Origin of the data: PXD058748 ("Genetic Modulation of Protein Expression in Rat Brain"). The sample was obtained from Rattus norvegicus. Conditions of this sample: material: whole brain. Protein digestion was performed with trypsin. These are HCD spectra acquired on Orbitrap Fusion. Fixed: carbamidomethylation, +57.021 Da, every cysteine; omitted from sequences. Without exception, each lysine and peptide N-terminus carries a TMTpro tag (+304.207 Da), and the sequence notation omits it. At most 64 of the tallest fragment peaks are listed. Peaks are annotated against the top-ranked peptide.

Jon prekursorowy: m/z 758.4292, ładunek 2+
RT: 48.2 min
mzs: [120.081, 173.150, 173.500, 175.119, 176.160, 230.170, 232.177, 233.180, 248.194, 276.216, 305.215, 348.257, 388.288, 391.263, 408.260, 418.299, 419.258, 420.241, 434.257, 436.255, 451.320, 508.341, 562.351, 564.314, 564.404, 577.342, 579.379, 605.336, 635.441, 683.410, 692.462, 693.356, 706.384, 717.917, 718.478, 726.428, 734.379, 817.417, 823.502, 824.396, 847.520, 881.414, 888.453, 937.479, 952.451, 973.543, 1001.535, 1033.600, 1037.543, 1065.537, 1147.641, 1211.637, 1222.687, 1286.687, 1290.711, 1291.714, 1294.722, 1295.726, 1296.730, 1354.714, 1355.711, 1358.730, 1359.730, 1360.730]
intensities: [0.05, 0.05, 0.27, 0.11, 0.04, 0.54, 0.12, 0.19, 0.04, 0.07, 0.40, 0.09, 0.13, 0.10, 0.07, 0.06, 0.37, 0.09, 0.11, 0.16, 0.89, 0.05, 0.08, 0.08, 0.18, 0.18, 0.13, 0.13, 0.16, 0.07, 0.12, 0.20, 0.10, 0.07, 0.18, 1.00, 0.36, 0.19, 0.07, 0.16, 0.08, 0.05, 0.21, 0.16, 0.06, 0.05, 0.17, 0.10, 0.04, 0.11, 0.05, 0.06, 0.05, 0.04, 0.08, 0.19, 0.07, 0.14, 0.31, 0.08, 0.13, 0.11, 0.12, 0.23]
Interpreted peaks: 451.320: y1 | 579.379: y2 | 692.462: y3 | 823.502: y4 | 436.255: b1 | 564.314: b2 | 693.356: b3 | 824.396: b4 | 937.479: b5 | 1065.537: b6 | 562.351: y2-NH3 | 408.260: a1 | 1037.543: a6 | 305.215: whole tag
Putative peptide: MQEMLQK
Conf.: very high
Modifications: only the fixed ones | Calculated mass: 1514.8446 Da | Precursor error: -0.5 ppm | Explained intensity: 26% | Observed mass: 1514.844 Da | Order taken from the database: none